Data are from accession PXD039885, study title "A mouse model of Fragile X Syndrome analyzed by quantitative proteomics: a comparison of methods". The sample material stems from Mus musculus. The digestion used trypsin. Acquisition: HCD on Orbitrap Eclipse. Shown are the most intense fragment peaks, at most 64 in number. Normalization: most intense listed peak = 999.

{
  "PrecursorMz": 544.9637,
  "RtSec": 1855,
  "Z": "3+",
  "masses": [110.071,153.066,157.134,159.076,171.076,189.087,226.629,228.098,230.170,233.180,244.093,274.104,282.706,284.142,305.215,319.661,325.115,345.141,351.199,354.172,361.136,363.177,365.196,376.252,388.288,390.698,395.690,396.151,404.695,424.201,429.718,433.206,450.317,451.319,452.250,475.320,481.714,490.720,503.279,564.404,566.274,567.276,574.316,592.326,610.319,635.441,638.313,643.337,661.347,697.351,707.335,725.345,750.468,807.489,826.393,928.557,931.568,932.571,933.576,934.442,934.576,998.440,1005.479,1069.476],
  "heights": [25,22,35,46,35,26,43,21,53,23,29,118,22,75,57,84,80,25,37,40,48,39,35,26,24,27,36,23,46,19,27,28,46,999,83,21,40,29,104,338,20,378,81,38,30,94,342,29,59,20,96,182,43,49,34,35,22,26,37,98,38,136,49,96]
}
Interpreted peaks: 451.319 y1 +K[+304.2071], 564.404 y2 +I, 282.706 y2²⁺, 635.441 y3 +A, 750.468 y4 +D, 807.489 y5 +G, 452.250 b1 +[+304.2071]-M[+15.9949], 567.276 b2 +D, 638.313 b3 +A, 725.345 b4 +S, 826.393 b5 +T, 998.440 b7 +GD, 1069.476 b8 +A, 503.279 b2-CH4SO, 574.316 b3-CH4SO, 661.347 b4-CH4SO, 707.335 b4-H2O, 934.442 b7-CH4SO, 1005.479 b8-CH4SO, 610.319 a3, 697.351 a4, 159.076 int(AS), 171.076 int(ST-H2O), 189.087 int(ST), 244.093 int(GDA), 274.104 int(DAS), 345.141 int(TGDA), 361.136 int(STGD), 305.215 intact tag
Proposed sequence: [+304.2071]-M[+15.9949]DASTGDAIK[+304.2071]
Confidence in the match: confident
Modifications: a TMTpro tag on the N-terminus, oxidation on M1 and a TMTpro tag on K10
Calculated monoisotopic mass: 1631.8686 Da
Share of listed intensity explained: 75%
Protein match: Fermitin family homolog 2 (Fermt2, Q8CIB5)
Organism: Mus musculus
Order not shown by the fragments: none